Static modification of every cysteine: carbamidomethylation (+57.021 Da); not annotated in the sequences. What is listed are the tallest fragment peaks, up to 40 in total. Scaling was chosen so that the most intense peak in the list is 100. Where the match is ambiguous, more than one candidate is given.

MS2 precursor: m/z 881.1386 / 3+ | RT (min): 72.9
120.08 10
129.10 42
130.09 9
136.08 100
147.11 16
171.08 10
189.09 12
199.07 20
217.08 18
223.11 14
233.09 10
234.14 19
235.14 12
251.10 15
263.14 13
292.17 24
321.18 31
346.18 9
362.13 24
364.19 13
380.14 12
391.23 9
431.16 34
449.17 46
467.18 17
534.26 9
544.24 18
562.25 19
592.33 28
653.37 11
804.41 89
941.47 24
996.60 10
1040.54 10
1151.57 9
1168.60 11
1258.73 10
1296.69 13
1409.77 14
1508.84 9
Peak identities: 147.11 y1 +K | 234.14 y2 +S | 321.18 y3 +S | 592.33 y6 +TGI | 804.41 y8 +PD | 941.47 y9 +H | 1040.54 y10 +V | 1168.60 y11 +Q | 1296.69 y12 +K | 1409.77 y13 +L | 1508.84 y14 +V | 217.08 b2 +ES | 380.14 b3 +Y | 467.18 b4 +S | 129.10 y1-H2O | 130.09 y1-NH3 | 1151.57 y11-NH3 | 199.07 b2-H2O | 362.13 b3-H2O | 449.17 b4-H2O | 562.25 b5-H2O | 189.09 a2 | 223.11 internal-SY-CO | 233.09 internal-SY-H2O | 235.14 internal-YV-CO | 251.10 internal-SY | 263.14 internal-YV | 292.17 internal-YK | 346.18 internal-YSI-H2O | 364.19 internal-YSI | 391.23 internal-VYK | 136.08 imm(Y)
ID: ESYSIYVYKVLKQVHPDTGISSK
Confidence in the match: 99%
Error: +5.3 ppm | Matched intensity: 86% | Backbone bonds with an ion: 14 of 22

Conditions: The sample material stems from Homo sapiens. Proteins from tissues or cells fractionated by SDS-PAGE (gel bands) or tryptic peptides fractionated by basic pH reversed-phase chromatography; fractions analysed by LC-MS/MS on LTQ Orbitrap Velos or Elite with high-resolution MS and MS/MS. Experimental condition: clinical group: histologically normal; time: adult; material: rectum; extract: basic reversed-phase peptide fractionation; method: basic reversed-phase fractionation, LTQ Orbitrap Elite; fraction: 04. Protease for the digest: trypsin. Fragmentation: HCD.